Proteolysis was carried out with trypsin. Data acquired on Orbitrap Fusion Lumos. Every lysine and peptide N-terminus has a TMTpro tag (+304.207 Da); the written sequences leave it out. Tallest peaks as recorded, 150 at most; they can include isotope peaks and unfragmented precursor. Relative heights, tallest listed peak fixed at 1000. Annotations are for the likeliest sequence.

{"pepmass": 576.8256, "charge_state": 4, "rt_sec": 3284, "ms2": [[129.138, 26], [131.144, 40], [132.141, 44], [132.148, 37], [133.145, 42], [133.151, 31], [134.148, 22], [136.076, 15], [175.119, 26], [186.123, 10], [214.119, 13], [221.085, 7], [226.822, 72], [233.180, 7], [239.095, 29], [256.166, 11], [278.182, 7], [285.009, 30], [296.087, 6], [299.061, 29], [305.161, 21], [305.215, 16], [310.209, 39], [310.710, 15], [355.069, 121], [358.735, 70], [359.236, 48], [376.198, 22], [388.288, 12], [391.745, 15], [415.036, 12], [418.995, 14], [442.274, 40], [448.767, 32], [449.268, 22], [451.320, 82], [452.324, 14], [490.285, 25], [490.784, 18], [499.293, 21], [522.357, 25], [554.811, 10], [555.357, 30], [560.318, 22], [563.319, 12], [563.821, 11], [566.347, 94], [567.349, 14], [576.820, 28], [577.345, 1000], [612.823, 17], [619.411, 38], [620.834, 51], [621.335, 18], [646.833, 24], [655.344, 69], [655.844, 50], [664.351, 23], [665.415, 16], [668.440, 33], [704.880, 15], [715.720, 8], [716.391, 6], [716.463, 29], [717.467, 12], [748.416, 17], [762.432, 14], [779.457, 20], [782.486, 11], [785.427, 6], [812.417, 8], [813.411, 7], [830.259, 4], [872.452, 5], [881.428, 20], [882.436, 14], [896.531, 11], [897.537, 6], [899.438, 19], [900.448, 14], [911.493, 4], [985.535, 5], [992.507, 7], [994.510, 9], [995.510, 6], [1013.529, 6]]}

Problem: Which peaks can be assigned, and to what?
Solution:
ion	m/z
y1	451.320
y2	566.347
y3	665.415
y4	779.457
y10(2+)	704.880
b1	442.274
b2	555.357
b2(2+)	278.182
b3	668.440
b4	782.486
b4(2+)	391.745
b5	896.531
b5(2+)	448.767
b6(2+)	499.293
b7(2+)	563.319
b8(2+)	620.834
b9(2+)	664.351
y4-17	762.432
b6-18(2+)	490.285
b7-17(2+)	554.811
b9-18(2+)	655.344
internal VN-28	186.123
internal VN	214.119
intact tag	305.215
tag reporter	129.138
tag reporter	131.144
tag reporter	132.141
tag reporter	132.148
tag reporter	133.145
tag reporter	133.151
tag reporter	134.148
b5(2+) M+1	449.268
y1 M+1	452.324
b6-18(2+) M+1	490.784
b7(2+) M+1	563.821
y2 M+1	567.349
b8(2+) M+1	621.335
b9-18(2+) M+1	655.844
b5 M+1	897.537

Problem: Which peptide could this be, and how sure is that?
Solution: HIINNTQDSVVNVDK
Chance of being right: 0.99

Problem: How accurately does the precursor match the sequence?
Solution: The theoretical value, m/z 576.8255, yields a relative error of +0.1 ppm.